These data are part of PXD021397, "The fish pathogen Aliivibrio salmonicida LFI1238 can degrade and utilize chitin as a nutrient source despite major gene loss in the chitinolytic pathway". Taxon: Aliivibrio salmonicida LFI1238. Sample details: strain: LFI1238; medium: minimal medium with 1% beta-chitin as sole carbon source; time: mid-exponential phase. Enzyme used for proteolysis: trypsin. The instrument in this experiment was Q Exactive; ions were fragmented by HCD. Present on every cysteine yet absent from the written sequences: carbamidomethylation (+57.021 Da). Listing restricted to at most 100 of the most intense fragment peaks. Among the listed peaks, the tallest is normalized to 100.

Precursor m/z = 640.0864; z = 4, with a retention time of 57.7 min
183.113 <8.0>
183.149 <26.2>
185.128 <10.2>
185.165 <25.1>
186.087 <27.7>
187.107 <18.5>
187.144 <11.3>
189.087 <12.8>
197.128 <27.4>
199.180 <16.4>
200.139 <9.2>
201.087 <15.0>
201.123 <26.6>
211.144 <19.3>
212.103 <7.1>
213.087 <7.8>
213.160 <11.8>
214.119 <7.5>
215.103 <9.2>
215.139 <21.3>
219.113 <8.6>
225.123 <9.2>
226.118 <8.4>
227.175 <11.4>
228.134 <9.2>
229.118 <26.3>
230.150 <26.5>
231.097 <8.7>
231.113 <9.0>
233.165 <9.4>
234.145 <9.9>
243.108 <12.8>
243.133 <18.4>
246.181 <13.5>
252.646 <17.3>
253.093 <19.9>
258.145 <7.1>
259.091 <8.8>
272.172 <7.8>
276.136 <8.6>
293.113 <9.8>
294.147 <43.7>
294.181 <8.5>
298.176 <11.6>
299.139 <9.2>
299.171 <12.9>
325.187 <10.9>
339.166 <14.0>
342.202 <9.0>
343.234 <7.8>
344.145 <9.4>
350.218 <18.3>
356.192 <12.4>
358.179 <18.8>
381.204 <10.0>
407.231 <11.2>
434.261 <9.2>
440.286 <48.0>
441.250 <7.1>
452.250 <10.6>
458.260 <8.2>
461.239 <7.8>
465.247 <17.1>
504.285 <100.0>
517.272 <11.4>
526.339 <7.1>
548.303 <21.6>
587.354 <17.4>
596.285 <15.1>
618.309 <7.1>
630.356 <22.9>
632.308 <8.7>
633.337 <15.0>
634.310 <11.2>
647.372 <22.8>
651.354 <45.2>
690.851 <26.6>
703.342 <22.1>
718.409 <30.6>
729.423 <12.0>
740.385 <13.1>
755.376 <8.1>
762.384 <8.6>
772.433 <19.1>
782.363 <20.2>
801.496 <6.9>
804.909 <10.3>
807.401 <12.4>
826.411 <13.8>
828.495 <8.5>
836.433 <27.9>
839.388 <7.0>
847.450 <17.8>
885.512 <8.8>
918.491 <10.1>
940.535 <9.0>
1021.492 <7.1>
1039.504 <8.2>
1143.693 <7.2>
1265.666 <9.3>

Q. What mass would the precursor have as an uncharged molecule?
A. It is 2556.316 Da, since (m/z − 1.00728) × 4 gives that value.

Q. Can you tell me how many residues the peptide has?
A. The peptide is 21 residues long.

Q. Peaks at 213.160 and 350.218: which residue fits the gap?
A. The residue mass of histidine (H) is 137.059, which matches the gap of 137.058.

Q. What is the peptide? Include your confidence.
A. LVHDMWKELLDVELGQFPIM[+15.9949]K, probability 0.99

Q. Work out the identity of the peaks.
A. 294.147 -> y2 | 407.231 -> y3 | 504.285 -> y4 | 252.646 -> y4^2+ | 651.354 -> y5 | 836.433 -> y7 | 213.160 -> b2 | 350.218 -> b3 | 465.247 -> b4 | 596.285 -> b5 | 782.363 -> b6 | 1039.504 -> b8 | 1265.666 -> b10 | 633.337 -> b10^2+ | 690.851 -> b11^2+ | 740.385 -> b12^2+ | 804.909 -> b13^2+ | 230.150 -> y2-CH4SO | 276.136 -> y2-H2O | 343.234 -> y3-CH4SO | 440.286 -> y4-CH4SO | 587.354 -> y5-CH4SO | 762.384 -> y6-NH3 | 772.433 -> y7-CH4SO | 1021.492 -> b8-H2O | 185.165 -> a2 | 299.171 -> internal-LGQ | 342.202 -> internal-LLD | 344.145 -> internal-DVE | 358.179 -> internal-PIM[+15.9949]

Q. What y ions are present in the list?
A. y2, y3, y4, y5 and y7.